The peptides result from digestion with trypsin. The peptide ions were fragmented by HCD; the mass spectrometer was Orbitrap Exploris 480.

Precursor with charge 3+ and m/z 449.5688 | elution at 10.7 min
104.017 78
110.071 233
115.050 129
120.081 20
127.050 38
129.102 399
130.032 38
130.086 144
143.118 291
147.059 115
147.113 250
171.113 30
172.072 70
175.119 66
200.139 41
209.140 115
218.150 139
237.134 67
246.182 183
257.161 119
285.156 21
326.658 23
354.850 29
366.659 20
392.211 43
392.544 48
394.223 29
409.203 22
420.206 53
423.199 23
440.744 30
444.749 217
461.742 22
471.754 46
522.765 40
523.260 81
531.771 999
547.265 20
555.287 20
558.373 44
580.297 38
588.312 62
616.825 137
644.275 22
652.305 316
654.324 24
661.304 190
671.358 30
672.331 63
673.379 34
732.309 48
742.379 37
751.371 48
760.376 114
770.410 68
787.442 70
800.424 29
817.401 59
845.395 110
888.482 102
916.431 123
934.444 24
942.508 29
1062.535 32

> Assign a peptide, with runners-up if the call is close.
GGGIC[Propionamide]TNDRAIAK
Confidence: highly likely
Alternative assignments: none close

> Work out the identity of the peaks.
b2 = 115.050 | y1-H2O = 129.102 | y1-NH3 = 130.086 | int(GI-CO) = 143.118 | y1 = 147.113 | int(GI) = 171.113 | b3 = 172.072 | y2-H2O = 200.139 | y2 = 218.150 | a4 = 257.161 | b4 = 285.156 | y10+++ = 392.544 | y7++ = 394.223 | y8++ = 444.749 | y9-H2O++ = 522.765 | y9-NH3++ = 523.260 | y9++ = 531.771 | y5 = 558.373 | y10++ = 588.312 | y11++ = 616.825 | y7-NH3 = 770.410 | y7 = 787.442 | y8 = 888.482 | y9 = 1062.535